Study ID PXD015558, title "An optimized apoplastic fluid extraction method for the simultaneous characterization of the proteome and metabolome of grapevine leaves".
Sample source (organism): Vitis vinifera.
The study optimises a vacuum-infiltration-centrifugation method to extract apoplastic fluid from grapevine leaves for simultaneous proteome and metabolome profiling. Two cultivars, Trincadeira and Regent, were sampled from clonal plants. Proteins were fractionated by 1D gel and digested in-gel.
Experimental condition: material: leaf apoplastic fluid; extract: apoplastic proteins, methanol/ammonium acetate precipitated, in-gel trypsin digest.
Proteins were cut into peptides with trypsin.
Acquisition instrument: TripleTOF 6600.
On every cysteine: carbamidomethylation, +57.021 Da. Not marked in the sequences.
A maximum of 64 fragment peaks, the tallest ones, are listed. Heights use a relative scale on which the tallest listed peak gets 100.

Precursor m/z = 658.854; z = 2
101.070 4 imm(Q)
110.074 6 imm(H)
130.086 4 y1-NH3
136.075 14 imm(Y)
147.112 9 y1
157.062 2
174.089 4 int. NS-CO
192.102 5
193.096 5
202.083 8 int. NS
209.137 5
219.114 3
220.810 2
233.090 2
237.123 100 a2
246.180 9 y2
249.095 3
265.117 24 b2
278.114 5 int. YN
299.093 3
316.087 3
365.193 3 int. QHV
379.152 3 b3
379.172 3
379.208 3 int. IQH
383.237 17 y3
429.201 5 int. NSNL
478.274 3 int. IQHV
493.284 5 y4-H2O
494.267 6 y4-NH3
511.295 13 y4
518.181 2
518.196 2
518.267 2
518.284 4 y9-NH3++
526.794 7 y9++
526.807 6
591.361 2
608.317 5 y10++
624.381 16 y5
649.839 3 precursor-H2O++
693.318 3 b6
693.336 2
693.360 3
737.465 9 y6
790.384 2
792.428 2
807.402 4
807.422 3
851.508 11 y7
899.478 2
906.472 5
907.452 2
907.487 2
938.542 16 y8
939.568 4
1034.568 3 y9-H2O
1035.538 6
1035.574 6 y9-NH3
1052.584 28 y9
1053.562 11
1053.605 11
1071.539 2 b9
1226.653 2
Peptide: TYNSNLIQHVK (confidence 99%)
Calculated monoisotopic mass: 1315.6884 Da | Cleavages seen: 10 of 10 | Observed mass: 1315.693 Da | Residues whose order the peaks leave open: none